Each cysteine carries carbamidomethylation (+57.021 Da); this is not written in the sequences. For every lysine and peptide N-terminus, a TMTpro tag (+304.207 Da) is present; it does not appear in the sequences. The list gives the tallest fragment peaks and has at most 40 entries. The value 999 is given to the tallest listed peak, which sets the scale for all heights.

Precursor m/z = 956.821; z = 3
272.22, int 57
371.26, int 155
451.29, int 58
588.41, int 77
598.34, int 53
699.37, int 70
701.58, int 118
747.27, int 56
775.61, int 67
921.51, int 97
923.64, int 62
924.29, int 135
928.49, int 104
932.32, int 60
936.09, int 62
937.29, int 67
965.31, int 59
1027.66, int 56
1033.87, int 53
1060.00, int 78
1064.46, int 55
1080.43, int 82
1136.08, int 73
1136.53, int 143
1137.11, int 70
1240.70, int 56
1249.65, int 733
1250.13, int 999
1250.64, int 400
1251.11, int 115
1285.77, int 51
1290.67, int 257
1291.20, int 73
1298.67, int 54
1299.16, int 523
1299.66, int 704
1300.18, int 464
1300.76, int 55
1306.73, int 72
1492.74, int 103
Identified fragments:
mz,ion
272.22,y2 +PR
371.26,y3 +V
598.34,y5 +NL
699.37,y6 +T
928.49,y8 +DN
588.41,b3 +ALV
701.58,b4 +I
1306.73,b10
1492.74,b11 +W
775.61,b12^2 +G
921.51,b14^2 +EY
1136.53,b18^2
1249.65,b20^2 +NL
1299.16,b21^2 +V
1240.70,b20-18^2
Putative IDs: {"ALVIGGEACMWGEYVDNTNLVPR": 0.90}
PTMs: only the fixed ones | Chemical formula: C120[13C]7H199N31[15N]2O38S2 | Backbone bonds with an ion: 11 of 22 | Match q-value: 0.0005 | Precursor neutral mass: 2867.441 Da | Residues the ladder does not order: A1-V3, G5-M10, E13-Y14, D16-N17, N19-L20, P22-R23

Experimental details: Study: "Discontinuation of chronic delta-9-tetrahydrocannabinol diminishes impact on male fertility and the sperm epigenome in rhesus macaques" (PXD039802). Material from Macaca mulatta was analysed. Sample conditions: run type: fraction series; material: seminal fluid; mixed conditions: pre-THC, moderate THC, heavy THC and post-discontinuation samples plus pooled reference. Digest: trypsin. Acquisition instrument: Orbitrap Fusion. Expect fragment mass errors of up to 0.5 m/z.